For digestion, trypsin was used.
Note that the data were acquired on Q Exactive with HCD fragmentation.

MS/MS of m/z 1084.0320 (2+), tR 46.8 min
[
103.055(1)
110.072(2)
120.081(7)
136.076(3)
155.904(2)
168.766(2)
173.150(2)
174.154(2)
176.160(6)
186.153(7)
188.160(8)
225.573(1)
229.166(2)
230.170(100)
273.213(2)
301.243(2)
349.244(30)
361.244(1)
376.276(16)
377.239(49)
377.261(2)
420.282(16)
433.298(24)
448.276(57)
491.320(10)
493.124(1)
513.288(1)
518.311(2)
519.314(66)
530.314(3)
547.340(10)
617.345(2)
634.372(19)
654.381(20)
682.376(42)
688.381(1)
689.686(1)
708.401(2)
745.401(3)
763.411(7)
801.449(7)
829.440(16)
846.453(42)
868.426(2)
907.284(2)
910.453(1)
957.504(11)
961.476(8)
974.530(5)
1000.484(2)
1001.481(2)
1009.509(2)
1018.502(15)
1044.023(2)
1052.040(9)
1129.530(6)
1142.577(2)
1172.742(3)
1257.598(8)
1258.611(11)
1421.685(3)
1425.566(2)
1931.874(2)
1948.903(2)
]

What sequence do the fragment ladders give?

Precursor m/z 1084.0320, charge 2+, neutral mass 2166.049 Da.

y ladder, read from the C-terminal end, beginning with water plus a proton (19.018):
y1 376.276: +357.258 = K(+229.16)
y2 433.298: +57.022 = G
y3 547.340: +114.042 = N
y4 634.372: +87.032 = S
y5 763.411: +129.039 = E
y6 910.453: +147.042 = M(+15.99)
What is left from the last y ion to MH+: 1256.60 = unidentified residues

From a start of one proton (1.007), the b ions read from the N-terminal end:
b1 377.239: +376.232 = F with the terminal +229.16
b2 448.276: +71.037 = A
b3 519.314: +71.038 = A
b4 682.376: +163.062 = Y
b5 829.440: +147.064 = F
b6 957.504: +128.064 = Q
b8 1142.577: +185.073 = a gap that fits A + N, or G + Q (order open)

From b 1142.577, y 910.453 and the neutral mass: 115.03 = D

Putting the steps together: [+229.1629]-FAAYFQ{185.073}DM[+15.9949]ESNGK[+229.1629]. This is not a full sequence.

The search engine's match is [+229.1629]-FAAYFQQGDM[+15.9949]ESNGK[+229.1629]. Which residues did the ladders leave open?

185.073 = QG (calculated 185.080)
The whole peptide comes to 2166.046 Da, against 2166.049 measured.

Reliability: very strong
Annotated peaks: 120.081 -> immonium F | 136.076 -> immonium Y | 230.170 -> intact tag | 349.244 -> a1 | 376.276 -> y1 | 377.239 -> b1 | 420.282 -> a2 | 433.298 -> y2 | 448.276 -> b2 | 491.320 -> a3 | 519.314 -> b3 | 530.314 -> y3-NH3 | 547.340 -> y3 | 617.345 -> y4-NH3 | 634.372 -> y4 | 654.381 -> a4 | 682.376 -> b4 | 745.401 -> y5-H2O | 763.411 -> y5 | 801.449 -> a5 | 829.440 -> b5 | 846.453 -> y6-CH4SO | 910.453 -> y6 | 957.504 -> b6 | 961.476 -> y7-CH4SO | 1018.502 -> y8-CH4SO | 1142.577 -> b8 | 1421.685 -> y11-CH4SO